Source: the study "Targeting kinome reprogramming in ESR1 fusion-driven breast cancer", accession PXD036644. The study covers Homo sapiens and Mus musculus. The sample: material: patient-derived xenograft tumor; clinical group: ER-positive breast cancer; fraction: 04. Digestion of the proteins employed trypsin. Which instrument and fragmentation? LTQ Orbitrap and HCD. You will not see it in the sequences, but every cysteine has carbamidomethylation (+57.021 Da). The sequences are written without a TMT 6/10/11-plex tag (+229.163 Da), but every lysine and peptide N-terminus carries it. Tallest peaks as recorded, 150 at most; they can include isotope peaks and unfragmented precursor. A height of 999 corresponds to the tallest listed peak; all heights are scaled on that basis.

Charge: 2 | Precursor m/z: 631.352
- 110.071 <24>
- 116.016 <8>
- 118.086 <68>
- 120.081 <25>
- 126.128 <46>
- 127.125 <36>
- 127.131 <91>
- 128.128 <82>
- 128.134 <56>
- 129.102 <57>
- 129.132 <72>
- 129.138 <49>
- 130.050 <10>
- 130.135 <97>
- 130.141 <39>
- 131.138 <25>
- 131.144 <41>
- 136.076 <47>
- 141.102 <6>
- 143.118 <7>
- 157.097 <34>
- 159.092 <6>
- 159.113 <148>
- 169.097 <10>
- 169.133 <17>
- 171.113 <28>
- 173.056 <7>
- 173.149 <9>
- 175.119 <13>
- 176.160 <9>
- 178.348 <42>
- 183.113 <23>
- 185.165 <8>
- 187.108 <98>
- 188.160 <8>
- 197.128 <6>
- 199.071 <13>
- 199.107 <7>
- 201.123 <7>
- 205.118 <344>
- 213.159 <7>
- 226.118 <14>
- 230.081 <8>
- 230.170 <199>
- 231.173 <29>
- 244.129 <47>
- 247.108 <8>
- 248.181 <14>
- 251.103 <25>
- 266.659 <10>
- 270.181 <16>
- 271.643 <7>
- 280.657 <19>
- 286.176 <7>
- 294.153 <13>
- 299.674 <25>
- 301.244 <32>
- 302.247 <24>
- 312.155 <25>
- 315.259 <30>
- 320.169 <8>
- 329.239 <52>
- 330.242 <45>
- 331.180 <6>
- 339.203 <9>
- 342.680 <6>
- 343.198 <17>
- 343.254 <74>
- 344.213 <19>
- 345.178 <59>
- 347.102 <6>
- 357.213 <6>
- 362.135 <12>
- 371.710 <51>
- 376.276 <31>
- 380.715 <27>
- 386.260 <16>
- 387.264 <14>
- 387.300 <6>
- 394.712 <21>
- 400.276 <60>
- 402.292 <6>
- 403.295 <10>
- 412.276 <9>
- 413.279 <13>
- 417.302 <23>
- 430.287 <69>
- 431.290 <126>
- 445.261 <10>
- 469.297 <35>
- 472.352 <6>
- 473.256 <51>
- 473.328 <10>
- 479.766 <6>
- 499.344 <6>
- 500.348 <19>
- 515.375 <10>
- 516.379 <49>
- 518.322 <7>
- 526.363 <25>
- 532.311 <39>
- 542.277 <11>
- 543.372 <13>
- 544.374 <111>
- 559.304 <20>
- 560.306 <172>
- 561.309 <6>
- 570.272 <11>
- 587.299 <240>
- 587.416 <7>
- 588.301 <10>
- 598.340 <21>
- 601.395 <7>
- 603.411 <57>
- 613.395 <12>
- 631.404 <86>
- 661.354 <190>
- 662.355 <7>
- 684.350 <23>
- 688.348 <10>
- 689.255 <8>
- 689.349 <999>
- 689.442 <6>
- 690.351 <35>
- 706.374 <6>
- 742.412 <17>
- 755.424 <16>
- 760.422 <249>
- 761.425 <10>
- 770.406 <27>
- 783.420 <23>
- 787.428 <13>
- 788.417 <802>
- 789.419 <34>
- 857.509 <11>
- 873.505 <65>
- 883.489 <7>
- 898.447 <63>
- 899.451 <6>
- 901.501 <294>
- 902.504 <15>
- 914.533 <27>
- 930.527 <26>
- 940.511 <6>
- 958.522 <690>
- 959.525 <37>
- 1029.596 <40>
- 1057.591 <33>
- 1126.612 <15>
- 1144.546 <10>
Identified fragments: 118.086 y1, 205.118 y2, 343.254 b1, 400.276 b2, 560.306 b3, 689.349 b4, 788.417 b5, 901.501 b6, 958.522 b7, 1057.591 b8, 187.108 y2-H2O, 286.176 y3-H2O, 343.198 y4-H2O, 770.406 b5-H2O, 883.489 b6-H2O, 940.511 b7-H2O, 1126.612 b9-H2O, 315.259 a1, 532.311 a3, 661.354 a4, 760.422 a5, 873.505 a6, 930.527 a7, 1029.596 a8, 129.102 int. GV-CO, 143.118 int. LG-CO, 157.097 int. GV, 171.113 int. LG, 185.165 int. VL-CO, 213.159 int. VL, 226.118 int. GVS-H2O, 244.129 int. GVS, 270.181 int. VLG, 347.102 int. GCE, 357.213 int. LGVS, 230.170 cleaved tag, 126.128 reporter ion, 127.125 reporter ion, 127.131 reporter ion, 128.128 reporter ion, 128.134 reporter ion, 129.132 reporter ion, 129.138 reporter ion, 130.135 reporter ion, 130.141 reporter ion, 131.138 reporter ion, 131.144 reporter ion, 231.173 cleaved tag 13C, 561.309 b3 13C, 662.355 a4 13C, 690.351 b4 13C, 761.425 a5 13C, 789.419 b5 13C, 902.504 b6 13C, 959.525 b7 13C
First choice: LGCEVLGVSV (prob. 99%)
PTMs: only the fixed ones
Molecular formula: C52[13C]4H97N12[15N]O17S
Calculated mass: 1260.6951 Da
Share of listed intensity explained: 70%
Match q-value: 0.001
Cleavage: one end was not made by the enzyme